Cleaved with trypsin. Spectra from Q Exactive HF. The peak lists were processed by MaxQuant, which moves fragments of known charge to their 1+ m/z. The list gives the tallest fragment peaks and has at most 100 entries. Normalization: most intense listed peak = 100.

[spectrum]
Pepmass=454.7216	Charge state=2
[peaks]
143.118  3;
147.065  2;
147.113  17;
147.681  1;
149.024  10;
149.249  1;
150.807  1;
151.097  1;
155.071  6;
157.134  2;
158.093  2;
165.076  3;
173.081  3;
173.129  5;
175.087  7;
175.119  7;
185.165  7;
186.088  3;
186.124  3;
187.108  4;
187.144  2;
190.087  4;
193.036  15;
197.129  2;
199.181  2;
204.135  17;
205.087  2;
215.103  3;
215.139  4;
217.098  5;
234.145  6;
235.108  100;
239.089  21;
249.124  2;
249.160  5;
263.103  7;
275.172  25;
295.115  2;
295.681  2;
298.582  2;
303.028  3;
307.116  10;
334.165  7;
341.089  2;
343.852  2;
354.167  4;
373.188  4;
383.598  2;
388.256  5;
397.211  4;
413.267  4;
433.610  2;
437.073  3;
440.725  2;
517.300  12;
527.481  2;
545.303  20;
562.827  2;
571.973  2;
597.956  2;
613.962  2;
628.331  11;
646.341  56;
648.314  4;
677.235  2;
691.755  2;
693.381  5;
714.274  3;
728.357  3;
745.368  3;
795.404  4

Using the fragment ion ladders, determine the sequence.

Precursor m/z 454.7216 at 2+ works out to 907.429 Da neutral mass.

y ladder, read from the C-terminal end, beginning with water plus a proton (19.018):
y1 147.113: +128.095 = K
y2 204.135: +57.022 = G
y3 275.172: +71.037 = A
y4 388.256: +113.084 = L/I
y5 517.300: +129.044 = E
y6 646.341: +129.041 = E
Last y ion to MH+: 262.09 = tentatively D + F, or M + M, order unknown

Together the steps give [gap 262.09]EELAGK, with each open stretch written as its mass. Read L as L or I.

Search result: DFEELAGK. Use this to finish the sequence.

DF accounts for the 262.09 gap (calc. 262.095).
The whole peptide comes to 907.429 Da, against 907.429 measured.

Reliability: 99%
Annotated peaks:
ion	m/z
a2	235.108
y6	646.341
y3	275.172
y1	147.113
y2	204.135
y5	517.300
y6-H2O	628.331
b2	263.103
y4	388.256
y2-NH3	187.108
y7^2	397.211
y2-H2O	186.124